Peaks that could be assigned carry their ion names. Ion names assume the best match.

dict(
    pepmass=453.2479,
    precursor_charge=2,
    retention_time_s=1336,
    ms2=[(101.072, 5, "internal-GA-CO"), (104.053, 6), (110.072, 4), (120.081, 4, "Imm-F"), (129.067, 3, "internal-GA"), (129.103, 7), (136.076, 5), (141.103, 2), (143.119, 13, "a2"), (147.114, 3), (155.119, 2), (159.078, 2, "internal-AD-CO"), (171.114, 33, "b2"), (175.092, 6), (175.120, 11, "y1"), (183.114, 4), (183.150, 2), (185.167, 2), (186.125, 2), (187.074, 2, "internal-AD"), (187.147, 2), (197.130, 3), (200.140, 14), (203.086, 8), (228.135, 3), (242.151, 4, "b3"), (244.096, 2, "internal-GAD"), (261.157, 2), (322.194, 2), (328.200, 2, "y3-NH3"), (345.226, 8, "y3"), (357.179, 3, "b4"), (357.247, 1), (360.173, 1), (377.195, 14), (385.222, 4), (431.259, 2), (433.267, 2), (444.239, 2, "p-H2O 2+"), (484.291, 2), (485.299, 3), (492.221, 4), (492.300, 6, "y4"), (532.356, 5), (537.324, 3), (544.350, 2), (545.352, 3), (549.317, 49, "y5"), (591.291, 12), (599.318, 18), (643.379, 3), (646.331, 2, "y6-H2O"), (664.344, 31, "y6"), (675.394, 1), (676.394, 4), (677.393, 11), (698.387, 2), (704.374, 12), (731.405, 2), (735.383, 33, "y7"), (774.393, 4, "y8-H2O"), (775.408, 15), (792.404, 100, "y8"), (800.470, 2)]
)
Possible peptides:
- LGADGFGIR | 0.99
Intensity explained: 61%
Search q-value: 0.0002
From protein: Aspartyl/glutamyl-tRNA(Asn/Gln) amidotransferase subunit B (gatB, A0A8S0WQ50)
Residues: 210-218
Species: Acididesulfobacillus acetoxydans
Order not fixed by the main ion series: G7-I8

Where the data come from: In terms of species, the sample is from Acididesulfobacillus acetoxydans. Experimental condition: strain: DSM 29876; material: cells; medium: anoxic basal medium with glycerol and yeast extract; time: mid-exponential phase; treatment: nitrate as electron acceptor (20 mM nitrate). Proteolysis was carried out with trypsin. Instrument = Orbitrap Exploris 480; fragmentation = HCD.